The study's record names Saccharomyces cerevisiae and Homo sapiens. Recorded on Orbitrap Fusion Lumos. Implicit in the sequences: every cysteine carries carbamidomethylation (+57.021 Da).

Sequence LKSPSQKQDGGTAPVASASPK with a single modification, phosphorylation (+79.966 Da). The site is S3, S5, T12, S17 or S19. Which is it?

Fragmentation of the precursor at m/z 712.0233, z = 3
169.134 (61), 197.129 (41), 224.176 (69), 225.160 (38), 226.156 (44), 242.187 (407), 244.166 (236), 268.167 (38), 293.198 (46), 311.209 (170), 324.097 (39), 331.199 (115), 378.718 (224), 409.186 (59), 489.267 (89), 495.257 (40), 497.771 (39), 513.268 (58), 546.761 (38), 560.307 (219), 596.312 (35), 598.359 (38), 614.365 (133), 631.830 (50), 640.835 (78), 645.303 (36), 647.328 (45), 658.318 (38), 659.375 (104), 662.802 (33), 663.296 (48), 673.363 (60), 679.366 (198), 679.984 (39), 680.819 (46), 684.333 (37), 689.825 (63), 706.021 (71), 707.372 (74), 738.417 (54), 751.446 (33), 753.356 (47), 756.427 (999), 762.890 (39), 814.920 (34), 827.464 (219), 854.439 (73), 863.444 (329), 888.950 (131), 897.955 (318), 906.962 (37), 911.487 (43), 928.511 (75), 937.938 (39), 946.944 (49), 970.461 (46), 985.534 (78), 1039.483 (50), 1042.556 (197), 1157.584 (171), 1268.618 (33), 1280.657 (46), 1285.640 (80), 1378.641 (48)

S3 is the modified position, so the peptide reads LKS(+79.97)PSQKQDGGTAPVASASPK. b3 at 409.186 and y18^2+ at 863.444 will fit S3 but will not fit S5. On the basis of y18^2+ at 863.444, y12 at 1042.556 and y13 at 1157.584, the site that fits is S3, not T12. What is seen for y8^2+ at 378.718, y8 at 756.427 and y18^2+ at 863.444 fits S3 and does not fit S17.

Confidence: firm
Ions assigned: 756.427 -> y8; 242.187 -> b2; 863.444 -> y18^2+; 897.955 -> y19-H3PO4^2+; 244.166 -> y2; 378.718 -> y8^2+; 560.307 -> y6; 827.464 -> y9; 679.366 -> p-H3PO4^3+; 1042.556 -> y12; 1157.584 -> y13; 311.209 -> b3-H3PO4; 331.199 -> y3; 659.375 -> y7; 489.267 -> y5; 1285.640 -> y14; 640.835 -> b13-H3PO4^2+; 985.534 -> y11; 928.511 -> y10; 707.372 -> y15^2+; 854.439 -> y18-H2O^2+; 706.021 -> p-H2O^3+; 224.176 -> b2-H2O; 689.825 -> b13^2+; 169.134 -> int PV-CO; 409.186 -> b3; 513.268 -> y12-NH3^2+; 738.417 -> y8-H2O; 946.944 -> y19^2+; 1378.641 -> b13; 1280.657 -> b13-H3PO4; 680.819 -> b13-H2O^2+; 226.156 -> y2-H2O; 911.487 -> y10-NH3; 197.129 -> int PV; 937.938 -> y19-H2O^2+; 762.890 -> y16-NH3^2+; 497.771 -> b9-H3PO4^2+; 225.160 -> b2-NH3; 546.761 -> b9^2+; 268.167 -> int APV; 684.333 -> int PSQKQD; 645.303 -> b12-H2O^2+; 814.920 -> y17^2+; 751.446 -> b7-H3PO4; 1268.618 -> y14-NH3